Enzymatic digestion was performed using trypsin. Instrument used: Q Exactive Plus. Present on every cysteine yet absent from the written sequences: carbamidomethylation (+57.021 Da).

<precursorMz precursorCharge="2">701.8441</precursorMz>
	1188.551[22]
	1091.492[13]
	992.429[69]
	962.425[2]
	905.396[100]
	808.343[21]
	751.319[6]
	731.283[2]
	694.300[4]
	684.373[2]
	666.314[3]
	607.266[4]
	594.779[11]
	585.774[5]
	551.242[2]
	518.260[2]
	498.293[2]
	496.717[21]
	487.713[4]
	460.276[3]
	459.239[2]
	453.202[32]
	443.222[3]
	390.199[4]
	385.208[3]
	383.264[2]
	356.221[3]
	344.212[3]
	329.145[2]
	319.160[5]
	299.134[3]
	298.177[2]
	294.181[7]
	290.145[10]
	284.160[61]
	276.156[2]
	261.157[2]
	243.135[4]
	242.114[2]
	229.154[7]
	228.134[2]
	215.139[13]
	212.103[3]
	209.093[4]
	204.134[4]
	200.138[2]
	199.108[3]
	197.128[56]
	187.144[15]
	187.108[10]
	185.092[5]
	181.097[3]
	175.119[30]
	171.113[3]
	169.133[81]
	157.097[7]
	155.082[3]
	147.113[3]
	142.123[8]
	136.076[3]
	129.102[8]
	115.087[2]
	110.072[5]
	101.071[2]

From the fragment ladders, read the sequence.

Precursor m/z = 701.8441, charge = 2+, neutral mass = 1401.674 Da.

y series, reading in from the C-terminus, initial value water plus a proton (19.018):
y1 175.119: +156.101 = R
y2 290.145: +115.026 = D
y? 607.266: +317.121 = possibly M + W
y? 694.300: +87.034 = S
y? 751.319: +57.019 = G
y? 808.343: +57.024 = G
y? 905.396: +97.053 = P
y? 992.429: +87.033 = S
y? 1091.492: +99.063 = V
y? 1188.551: +97.059 = P
Intact peptide (MH+) less the final y ion: 214.13 = possibly L/I + T

Reading from the N-terminal end, the b series starts at a proton (1.007):
b2 215.139: +214.132 = possibly L/I + T
b? 498.293: +283.154 = a stretch of undetermined residues

That gives (214.132 Da)PVSPGGS(317.121 Da)DR; these steps do not settle the rest.

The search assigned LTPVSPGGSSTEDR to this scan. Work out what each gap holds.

- LT: calculated 214.132, observed 214.132
- STE: calculated 317.122, observed 317.121
The whole peptide comes to 1401.674 Da, against 1401.674 measured.

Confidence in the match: 0.99
Fragment annotation:
- 175.12: y1
- 290.15: y2
- 607.27: y5
- 694.30: y6
- 751.32: y7
- 808.34: y8
- 905.40: y9
- 453.20: y9 2+
- 992.43: y10
- 496.72: y10 2+
- 1091.49: y11
- 1188.55: y12
- 594.78: y12 2+
- 215.14: b2
- 498.29: b5
- 487.71: y10-H2O 2+
- 585.77: y12-H2O 2+
- 197.13: b2-H2O
- 294.18: b3-H2O
- 187.14: a2
- 155.08: int(PG)
- 157.10: int(SP-CO)
- 171.11: int(TP-CO)
- 181.10: int(TP-H2O)
- 185.09: int(SP)
- 187.11: int(VS)
- 199.11: int(TP)
- 212.10: int(PGG)
- 242.11: int(SPG)
- 284.16: int(PVS)
- 298.18: int(TPV)
- 299.13: int(SPGG)
- 385.21: int(TPVS)